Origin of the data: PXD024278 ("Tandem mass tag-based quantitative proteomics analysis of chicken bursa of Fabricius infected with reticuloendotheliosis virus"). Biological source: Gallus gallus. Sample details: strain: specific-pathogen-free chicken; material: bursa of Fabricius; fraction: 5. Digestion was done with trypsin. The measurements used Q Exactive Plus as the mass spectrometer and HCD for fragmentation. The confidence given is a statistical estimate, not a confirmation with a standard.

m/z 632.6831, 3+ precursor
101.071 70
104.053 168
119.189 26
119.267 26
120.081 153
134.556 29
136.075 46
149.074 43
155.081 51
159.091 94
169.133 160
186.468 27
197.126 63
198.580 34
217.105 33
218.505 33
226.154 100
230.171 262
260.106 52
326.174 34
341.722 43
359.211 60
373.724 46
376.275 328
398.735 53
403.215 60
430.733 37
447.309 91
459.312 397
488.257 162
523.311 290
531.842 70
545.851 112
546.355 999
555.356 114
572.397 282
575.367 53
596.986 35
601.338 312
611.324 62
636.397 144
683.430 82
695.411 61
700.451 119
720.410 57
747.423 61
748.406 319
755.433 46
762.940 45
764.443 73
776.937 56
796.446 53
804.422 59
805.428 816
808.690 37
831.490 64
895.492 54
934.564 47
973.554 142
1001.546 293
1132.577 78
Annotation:
376.275 y1
523.311 y2
636.397 y3
764.443 y4
895.492 y5
359.211 b1
488.257 b2
601.338 b3
748.406 b4
805.428 b5
1001.546 b7
1132.577 b8
459.312 y2-64
572.397 y3-64
700.451 y4-64
747.423 y4-17
831.490 y5-64
720.410 a4
973.554 a7
155.081 internal-GP
169.133 internal-PV-28
197.126 internal-PV
260.106 internal-MQ
101.071 Imm-Q
104.053 Imm-M
120.081 Imm-F
230.171 intact tag
Potential peptides:
- [TMT6plex]-EEIFGPVMQIM[Oxidation]K[TMT6plex]	99%
Elemental formula: C80[13C]8H144N16[15N]2O23S2
Cleavages seen: 10 of 11
Protein's organism: Gallus gallus
Observed mass: 1895.027 Da
Order not fixed by the main ion series: P6-V7